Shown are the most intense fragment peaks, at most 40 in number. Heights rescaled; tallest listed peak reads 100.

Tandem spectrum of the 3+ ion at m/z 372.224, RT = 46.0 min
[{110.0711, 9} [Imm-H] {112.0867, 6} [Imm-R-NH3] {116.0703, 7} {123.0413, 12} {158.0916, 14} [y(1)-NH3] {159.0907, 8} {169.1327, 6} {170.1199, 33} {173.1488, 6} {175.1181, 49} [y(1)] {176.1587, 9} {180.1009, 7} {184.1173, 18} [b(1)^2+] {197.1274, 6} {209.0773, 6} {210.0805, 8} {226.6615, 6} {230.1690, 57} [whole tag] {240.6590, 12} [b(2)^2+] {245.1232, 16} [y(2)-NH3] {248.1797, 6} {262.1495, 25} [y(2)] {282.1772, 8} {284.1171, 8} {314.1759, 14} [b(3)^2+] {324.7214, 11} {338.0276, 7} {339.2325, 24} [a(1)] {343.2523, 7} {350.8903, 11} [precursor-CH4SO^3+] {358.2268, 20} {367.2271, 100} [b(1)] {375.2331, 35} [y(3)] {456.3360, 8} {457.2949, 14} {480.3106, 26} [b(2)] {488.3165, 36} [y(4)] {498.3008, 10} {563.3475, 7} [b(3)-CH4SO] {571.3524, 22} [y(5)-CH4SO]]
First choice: [TMT6plex]-HLM[Oxidation]LLSR (confident, 99%)
PTMs: a TMT 6/10/11-plex tag on the N-terminus and oxidation on M3 | Chemical formula: C46[13C]4H88N13[15N]O12S | Calculated monoisotopic mass: 1113.6531 Da | Explained intensity: 69% | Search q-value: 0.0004 | Source protein: Replication factor C subunit 1 (Rfc1, P35601) | Species: Mus musculus | Residues the ladder does not order: none

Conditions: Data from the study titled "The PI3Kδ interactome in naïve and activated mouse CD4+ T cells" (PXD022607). Species sampled: Mus musculus. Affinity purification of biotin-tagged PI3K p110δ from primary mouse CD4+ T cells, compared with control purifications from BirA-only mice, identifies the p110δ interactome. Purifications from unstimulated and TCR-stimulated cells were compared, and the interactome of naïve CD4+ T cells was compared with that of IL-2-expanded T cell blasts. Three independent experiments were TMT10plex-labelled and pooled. Sample conditions: material: CD4+ T cell blasts; extract: streptavidin affinity purification; mixed: p110δ-AviTag vs control pull-down, unstimulated vs TCR-stimulated. Proteolytic enzyme: trypsin. Acquisition details: instrument Q Exactive Plus, fragmentation HCD.